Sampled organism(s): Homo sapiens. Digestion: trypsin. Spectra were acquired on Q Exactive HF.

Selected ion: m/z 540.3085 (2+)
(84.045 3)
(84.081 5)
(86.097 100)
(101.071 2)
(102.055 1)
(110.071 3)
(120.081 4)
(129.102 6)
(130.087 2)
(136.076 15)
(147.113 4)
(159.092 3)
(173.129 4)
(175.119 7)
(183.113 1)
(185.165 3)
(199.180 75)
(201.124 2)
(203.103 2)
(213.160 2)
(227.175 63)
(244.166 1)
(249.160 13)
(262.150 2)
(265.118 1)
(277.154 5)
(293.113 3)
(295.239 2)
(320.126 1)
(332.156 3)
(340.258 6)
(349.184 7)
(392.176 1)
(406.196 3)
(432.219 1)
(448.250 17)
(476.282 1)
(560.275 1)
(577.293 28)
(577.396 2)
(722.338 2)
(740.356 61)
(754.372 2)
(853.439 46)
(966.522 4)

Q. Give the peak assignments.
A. 86.097 (immonium L/I); 199.180 (a2); 227.175 (b2); 740.356 (y6); 853.439 (y7); 577.293 (y5); 448.250 (y4); 136.076 (immonium Y); 249.160 (internal IY-CO); 175.119 (y1); 349.184 (y3); 340.258 (b3); 277.154 (internal IY); 966.522 (y8); 293.113 (internal YE); 332.156 (y3-NH3); 84.045 (immonium E-H2O); 406.196 (internal IYE); 262.150 (y2); 722.338 (y6-H2O); 265.118 (internal YE-CO); 102.055 (immonium E)

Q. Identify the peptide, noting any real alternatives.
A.
  LLIYEVSSR (0.99)